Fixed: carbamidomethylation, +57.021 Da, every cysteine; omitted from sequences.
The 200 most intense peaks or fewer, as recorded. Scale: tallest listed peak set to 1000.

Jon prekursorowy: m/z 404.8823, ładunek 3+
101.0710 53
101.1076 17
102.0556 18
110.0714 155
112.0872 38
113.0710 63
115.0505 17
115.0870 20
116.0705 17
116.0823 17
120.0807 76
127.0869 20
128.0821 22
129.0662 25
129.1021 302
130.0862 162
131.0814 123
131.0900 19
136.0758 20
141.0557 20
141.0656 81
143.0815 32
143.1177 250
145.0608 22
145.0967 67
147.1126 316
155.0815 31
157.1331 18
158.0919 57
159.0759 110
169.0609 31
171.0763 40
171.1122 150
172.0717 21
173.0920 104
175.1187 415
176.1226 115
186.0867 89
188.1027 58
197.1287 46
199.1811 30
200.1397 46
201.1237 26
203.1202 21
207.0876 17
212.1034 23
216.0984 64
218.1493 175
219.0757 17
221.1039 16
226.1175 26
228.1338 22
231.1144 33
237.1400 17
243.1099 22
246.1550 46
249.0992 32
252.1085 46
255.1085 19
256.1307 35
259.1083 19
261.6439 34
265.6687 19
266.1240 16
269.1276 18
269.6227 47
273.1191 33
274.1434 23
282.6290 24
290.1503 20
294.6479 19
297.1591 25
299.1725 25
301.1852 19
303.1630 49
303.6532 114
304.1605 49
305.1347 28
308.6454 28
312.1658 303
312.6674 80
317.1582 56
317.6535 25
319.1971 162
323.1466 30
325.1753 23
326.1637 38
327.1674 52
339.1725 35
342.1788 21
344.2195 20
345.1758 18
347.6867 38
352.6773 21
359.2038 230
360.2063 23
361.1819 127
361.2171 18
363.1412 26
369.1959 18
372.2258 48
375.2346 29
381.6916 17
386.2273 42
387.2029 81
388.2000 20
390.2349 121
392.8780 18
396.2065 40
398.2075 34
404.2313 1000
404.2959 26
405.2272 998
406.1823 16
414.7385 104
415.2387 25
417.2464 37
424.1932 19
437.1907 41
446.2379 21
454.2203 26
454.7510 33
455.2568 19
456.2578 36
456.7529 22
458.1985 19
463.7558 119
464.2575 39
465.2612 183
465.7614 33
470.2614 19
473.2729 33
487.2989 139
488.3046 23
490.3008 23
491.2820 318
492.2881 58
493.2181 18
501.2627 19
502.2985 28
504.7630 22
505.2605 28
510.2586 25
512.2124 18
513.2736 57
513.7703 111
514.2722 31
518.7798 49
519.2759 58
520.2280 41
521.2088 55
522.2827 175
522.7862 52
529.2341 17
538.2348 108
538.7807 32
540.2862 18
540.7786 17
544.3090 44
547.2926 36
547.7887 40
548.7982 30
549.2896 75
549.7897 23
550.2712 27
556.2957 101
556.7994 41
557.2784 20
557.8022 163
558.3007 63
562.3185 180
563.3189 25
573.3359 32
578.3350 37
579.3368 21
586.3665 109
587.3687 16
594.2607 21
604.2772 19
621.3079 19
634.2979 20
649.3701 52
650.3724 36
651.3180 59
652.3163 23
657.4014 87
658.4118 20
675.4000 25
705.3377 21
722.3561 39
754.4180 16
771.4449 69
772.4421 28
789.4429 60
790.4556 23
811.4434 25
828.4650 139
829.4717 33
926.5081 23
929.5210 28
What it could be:
1) TGQHNLATATAK (high)
Chemical formula: C50H85N17O18
Monoisotopic mass: 1211.6258 Da
Cleavages seen: 11 of 11
Source protein: PsbP C-terminal domain-containing protein (AXG93_3310s1230, A0A176W0Y3)
Residues: 246-257
Interpreted peaks:
m/z 491.2820: y5
m/z 147.1126: y1
m/z 129.1021: y1-18
m/z 562.3185: y6
m/z 218.1493: y2
m/z 319.1971: y3
m/z 130.0862: y1-17
m/z 110.0714: imm H
m/z 131.0814: a2
m/z 390.2349: y4
m/z 463.7558: y9^2
m/z 159.0759: b2
m/z 538.2348: b5
m/z 556.2957: y11^2
m/z 141.0656: b2-18
m/z 789.4429: y8
m/z 651.3180: b6
m/z 492.2881: y5+i
m/z 519.2759: y10-17^2
m/z 317.1582: b6-18^2
m/z 521.2088: b5-17
m/z 101.0710: imm Q
m/z 518.7798: y10-18^2
m/z 372.2258: y4-18
m/z 269.6227: b5^2
m/z 200.1397: y2-18
m/z 544.3090: y6-18
m/z 437.1907: GQHN internal
m/z 556.7994: y11^2+i
m/z 520.2280: b5-18
m/z 722.3561: b7
m/z 464.2575: y9^2+i
m/z 326.1637: b6^2
m/z 547.2926: y11-18^2
m/z 473.2729: y5-18
m/z 454.7510: y9-18^2
m/z 323.1466: GQH internal
m/z 201.1237: y2-17
m/z 675.4000: y7
m/z 563.3189: y6+i
m/z 317.6535: b6-17^2
m/z 299.1725: NLA internal
m/z 652.3163: b6+i
m/z 926.5081: y9
m/z 352.6773: b7-18^2
m/z 634.2979: b6-17
m/z 301.1852: y3-18
m/z 131.0900: y1-17+i
m/z 455.2568: y9-18^2+i
m/z 424.1932: b4
m/z 345.1758: ATAT internal
m/z 269.1276: b3-18
m/z 237.1400: y5-18^2
m/z 101.1076: imm K
Probable second peptide in the scan: VANTGNAVKPSR/3 at m/z 405.23, with b2 171.1122, y1 175.1187, y3 359.2038, y4 487.2989, y5 586.3665, y6 657.4014, y7 771.4449, y8 828.4650, y9 929.5210

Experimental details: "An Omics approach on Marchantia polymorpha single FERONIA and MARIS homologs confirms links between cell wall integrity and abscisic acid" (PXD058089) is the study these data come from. The sample originates from Marchantia polymorpha. Conditions of this sample: run type: fraction series; material: thallus with rhizoids; pooled conditions: Tak-1, Tak-2, Mpfer-1, Mpmri-1; extract: strong cation exchange fractionation; fraction: SCX fraction 7. The digest was prepared with trypsin. Spectra from Q Exactive Plus, fragmentation method HCD.